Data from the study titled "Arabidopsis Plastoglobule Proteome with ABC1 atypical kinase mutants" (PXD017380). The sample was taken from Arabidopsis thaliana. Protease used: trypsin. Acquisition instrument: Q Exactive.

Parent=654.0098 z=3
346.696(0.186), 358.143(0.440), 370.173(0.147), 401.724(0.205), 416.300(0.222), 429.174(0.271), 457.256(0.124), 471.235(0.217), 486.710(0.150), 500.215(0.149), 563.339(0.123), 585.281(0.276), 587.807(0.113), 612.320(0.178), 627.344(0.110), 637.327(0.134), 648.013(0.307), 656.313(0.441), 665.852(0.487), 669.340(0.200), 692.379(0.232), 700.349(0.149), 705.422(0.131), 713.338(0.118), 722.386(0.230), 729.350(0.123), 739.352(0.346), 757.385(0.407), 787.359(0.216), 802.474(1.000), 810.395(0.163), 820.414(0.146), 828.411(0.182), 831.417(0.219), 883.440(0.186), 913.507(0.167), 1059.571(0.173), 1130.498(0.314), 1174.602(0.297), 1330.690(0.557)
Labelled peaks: b4-NH3 = 429.17 | y8-NH3 2+ = 457.26 | b5-NH3 = 500.22 | y10 2+ = 587.81 | b6-H2O = 612.32 | y11 2+ = 637.33 | precursor-H2O 3+ = 648.01 | y12 2+ = 665.85 | b7-H2O = 669.34 | y6 = 705.42 | y13 2+ = 722.39 | y7 = 802.47 | y15 2+ = 831.42 | b9-H2O = 883.44 | y8-NH3 = 913.51 | y9 = 1059.57 | y10 = 1174.60 | y12 = 1330.69
Call: QAVM(ox)AIGVDEQPSKETLK
Reliability: probable, 90%
Alternatives: -
Chemical formula: C83H142N22O30S
Precursor error: +4.7 ppm
Cleavages seen: 8 of 17
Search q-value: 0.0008
Residues the ladder does not order: Q1-V3, M4-A5, E10-Q11, S13-K18